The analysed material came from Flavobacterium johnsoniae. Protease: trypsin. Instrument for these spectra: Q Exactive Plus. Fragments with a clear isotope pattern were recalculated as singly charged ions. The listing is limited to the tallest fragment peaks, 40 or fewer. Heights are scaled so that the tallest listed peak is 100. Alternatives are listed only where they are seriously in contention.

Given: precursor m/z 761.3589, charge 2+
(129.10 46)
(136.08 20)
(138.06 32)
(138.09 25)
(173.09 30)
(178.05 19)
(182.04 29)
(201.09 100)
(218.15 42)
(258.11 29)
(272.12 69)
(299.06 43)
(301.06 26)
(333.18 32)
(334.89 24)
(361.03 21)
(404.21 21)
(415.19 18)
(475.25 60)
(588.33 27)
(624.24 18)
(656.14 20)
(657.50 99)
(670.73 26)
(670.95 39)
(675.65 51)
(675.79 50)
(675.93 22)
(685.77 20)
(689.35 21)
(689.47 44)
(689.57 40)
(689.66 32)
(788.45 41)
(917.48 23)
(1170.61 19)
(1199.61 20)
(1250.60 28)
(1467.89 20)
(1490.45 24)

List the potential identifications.
AEAADM(ox)ESILAADAK
Reliability: near certain
Other candidates: none

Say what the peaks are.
[(218.15, "y2"), (333.18, "y3"), (404.21, "y4"), (475.25, "y5"), (588.33, "y6"), (788.45, "y8"), (917.48, "y9"), (1250.60, "y12"), (201.09, "b2"), (272.12, "b3"), (129.10, "y1-H2O"), (173.09, "a2"), (258.11, "AAD internal")]

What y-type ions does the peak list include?
y2, y3, y4, y5, y6, y8, y9 and y12.

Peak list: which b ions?
b2 and b3.